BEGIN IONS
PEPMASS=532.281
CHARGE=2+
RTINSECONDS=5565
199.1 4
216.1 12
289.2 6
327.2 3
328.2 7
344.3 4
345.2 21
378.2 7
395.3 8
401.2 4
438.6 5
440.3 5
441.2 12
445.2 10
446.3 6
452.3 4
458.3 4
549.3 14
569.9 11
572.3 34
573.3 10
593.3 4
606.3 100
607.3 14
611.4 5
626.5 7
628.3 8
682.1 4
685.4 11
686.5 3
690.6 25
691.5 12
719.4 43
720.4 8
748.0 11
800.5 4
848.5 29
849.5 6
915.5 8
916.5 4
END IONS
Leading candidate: TNELGLFNR
Match confidence: medium, 70%
Lower-ranked matches: TNELGIFNR (very low, 25%)
These differ only by I and L, which have the same mass.
Marked peaks, assuming the first:
- 606.3: y5
- 719.4: y6
- 848.5: y7
- 345.2: b3
- 549.3: y4
- 607.3: y5 isotope
- 216.1: b2
- 441.2: b4-NH3
- 628.3: b6
- 720.4: y6 isotope
- 328.2: b3-NH3
- 289.2: y2
- 849.5: y7 isotope
- 611.4: b6-NH3
- 440.3: b4-H2O
- 458.3: b4
- 199.1: b2-NH3
- 327.2: b3-H2O

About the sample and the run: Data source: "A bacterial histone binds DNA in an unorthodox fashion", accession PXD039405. Recorded for this sample: organism: Bdellovibrio bacteriovorus; material: cells; extract: sucrose gradient top fraction (soluble cytosolic proteins); method: LTQ Orbitrap Velos, CID, 120 min stepped gradient. Enzymatic digestion was performed using trypsin. The experiment used CID for fragmentation. Fragment masses are of low resolution, good to about 0.5 m/z.